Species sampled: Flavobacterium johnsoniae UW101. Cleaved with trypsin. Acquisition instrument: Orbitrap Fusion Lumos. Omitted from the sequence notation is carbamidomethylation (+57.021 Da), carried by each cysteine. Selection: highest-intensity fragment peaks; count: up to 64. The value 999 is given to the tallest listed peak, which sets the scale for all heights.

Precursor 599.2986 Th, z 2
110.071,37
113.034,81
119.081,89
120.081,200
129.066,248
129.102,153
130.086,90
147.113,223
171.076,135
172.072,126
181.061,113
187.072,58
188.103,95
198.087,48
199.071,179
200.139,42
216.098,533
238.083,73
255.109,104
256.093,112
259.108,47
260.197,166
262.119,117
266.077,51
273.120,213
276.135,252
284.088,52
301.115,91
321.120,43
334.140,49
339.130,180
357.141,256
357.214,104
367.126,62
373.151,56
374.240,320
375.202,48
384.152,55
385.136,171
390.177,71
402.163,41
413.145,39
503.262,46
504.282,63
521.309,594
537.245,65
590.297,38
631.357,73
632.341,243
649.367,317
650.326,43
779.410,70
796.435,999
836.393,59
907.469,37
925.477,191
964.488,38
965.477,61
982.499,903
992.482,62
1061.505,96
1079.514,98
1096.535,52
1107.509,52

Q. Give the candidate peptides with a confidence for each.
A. TNGEFQFNLK
Reliability: confident, 99%

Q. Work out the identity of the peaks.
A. immonium F 120.081 | y(1)-H2O+ 129.102 | y(1)-NH3+ 130.086 | y(1)+ 147.113 | internal-NG 172.072 | internal-GE 187.072 | a(2)+ 188.103 | b(2)-H2O+ 198.087 | b(2)-NH3+ 199.071 | b(2)+ 216.098 | b(3)-H2O+ 255.109 | b(3)-NH3+ 256.093 | y(2)+ 260.197 | internal-FN 262.119 | b(3)+ 273.120 | internal-FQ 276.135 | internal-NGE 301.115 | internal-GEF 334.140 | y(3)-NH3+ 357.214 | y(3)+ 374.240 | internal-FNL 375.202 | b(4)-H2O+ 384.152 | b(4)-NH3+ 385.136 | internal-QFN 390.177 | b(4)+ 402.163 | internal-QFNL 503.262 | y(4)-NH3+ 504.282 | y(4)+ 521.309 | internal-FQFN 537.245 | precursor-H2O++ 590.297 | y(5)-NH3+ 632.341 | y(5)+ 649.367 | y(6)-NH3+ 779.410 | y(6)+ 796.435 | y(7)-H2O+ 907.469 | y(7)+ 925.477 | y(8)-H2O+ 964.488 | y(8)-NH3+ 965.477 | y(8)+ 982.499 | y(9)-NH3+ 1079.514 | y(9)+ 1096.535

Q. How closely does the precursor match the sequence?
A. Calculated m/z: 599.2986; error: 0.0 ppm.

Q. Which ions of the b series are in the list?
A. b2, b3 and b4.

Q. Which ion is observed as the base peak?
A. m/z 796.435 = y(6)+; the last 6 residues (FQFNLK), charge 1+.